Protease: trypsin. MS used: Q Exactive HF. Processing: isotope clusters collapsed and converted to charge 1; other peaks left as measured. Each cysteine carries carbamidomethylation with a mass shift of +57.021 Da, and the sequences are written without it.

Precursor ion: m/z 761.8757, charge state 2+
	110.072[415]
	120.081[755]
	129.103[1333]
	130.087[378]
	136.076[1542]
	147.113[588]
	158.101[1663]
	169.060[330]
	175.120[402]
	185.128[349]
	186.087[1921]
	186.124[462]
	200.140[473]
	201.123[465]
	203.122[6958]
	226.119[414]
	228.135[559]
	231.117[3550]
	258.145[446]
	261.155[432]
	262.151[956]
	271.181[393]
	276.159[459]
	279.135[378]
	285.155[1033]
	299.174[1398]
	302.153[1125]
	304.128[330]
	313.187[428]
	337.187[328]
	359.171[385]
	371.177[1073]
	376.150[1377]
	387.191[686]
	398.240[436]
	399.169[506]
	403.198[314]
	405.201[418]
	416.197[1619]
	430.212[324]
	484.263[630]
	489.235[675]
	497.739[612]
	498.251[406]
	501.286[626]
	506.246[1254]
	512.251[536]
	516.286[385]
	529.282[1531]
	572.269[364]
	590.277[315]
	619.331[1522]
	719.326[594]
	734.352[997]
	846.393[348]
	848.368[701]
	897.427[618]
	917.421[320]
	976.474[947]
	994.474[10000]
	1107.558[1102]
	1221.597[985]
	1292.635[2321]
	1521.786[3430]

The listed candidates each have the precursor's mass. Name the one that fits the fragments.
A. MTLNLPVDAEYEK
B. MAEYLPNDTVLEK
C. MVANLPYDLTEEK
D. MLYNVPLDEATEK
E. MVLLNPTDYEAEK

The peptide is MVANLPYDLTEEK (C). Match counts for b and y ions: 2 for A, 2 for B, 16 for C, 3 for D and 5 for E.

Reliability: 0.99
Fragment ions:
ion	m/z
y1	147.113
y2	276.159
y3	405.201
y4	506.246
y5	619.331
y6	734.352
y7	897.427
y8	994.474
y8²⁺	497.739
y9	1107.558
y10	1221.597
y11	1292.635
b2	231.117
b3	302.153
b4	416.197
b5	529.282
y1-H2O	129.103
y1-NH3	130.087
y2-H2O	258.145
y3-H2O	387.191
y6-NH3²⁺	359.171
y8-H2O	976.474
y8-NH3²⁺	489.235
b4-NH3	399.169
b5-NH3	512.251
a2	203.122
a5	501.286
int(AN)	186.087
int(NL-CO)	200.140
int(NL)	228.135
int(VAN)	285.155
int(ANL)	299.174
int(PYD)	376.150
int(VANL)	398.240
int(PYDLTE)	719.326
imm Y	136.076